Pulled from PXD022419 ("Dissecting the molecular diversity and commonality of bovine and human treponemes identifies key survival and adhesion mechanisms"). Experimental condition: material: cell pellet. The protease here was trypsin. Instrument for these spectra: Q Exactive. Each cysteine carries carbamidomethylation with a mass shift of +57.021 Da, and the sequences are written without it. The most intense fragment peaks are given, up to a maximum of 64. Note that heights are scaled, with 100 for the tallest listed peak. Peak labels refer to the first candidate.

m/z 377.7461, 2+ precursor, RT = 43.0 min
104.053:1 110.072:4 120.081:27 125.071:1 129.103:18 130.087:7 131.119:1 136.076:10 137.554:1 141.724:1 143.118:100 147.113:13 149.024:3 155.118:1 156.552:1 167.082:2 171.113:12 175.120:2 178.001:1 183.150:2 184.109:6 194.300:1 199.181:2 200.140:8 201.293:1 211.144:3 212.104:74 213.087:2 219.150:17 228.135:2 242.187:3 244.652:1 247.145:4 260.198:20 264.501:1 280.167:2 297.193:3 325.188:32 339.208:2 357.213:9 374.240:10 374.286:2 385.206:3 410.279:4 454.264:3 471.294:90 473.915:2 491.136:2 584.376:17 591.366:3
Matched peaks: 147.11 y1 +K | 260.20 y2 +I | 374.24 y3 +N | 471.29 y4 +P | 584.38 y5 +I | 171.11 b2 +GI | 129.10 y1-H2O | 130.09 y1-NH3 | 242.19 y2-H2O | 357.21 y3-NH3 | 454.26 y4-NH3 | 143.12 a2 | 183.15 internal IP-CO | 184.11 internal PN-CO | 200.14 internal NI-CO | 211.14 internal IP | 212.10 internal PN | 228.14 internal NI | 325.19 internal IPN
Rank 1: GIIPNIK - 99%
Calculated monoisotopic mass: 753.4749 Da
Error: +3.7 ppm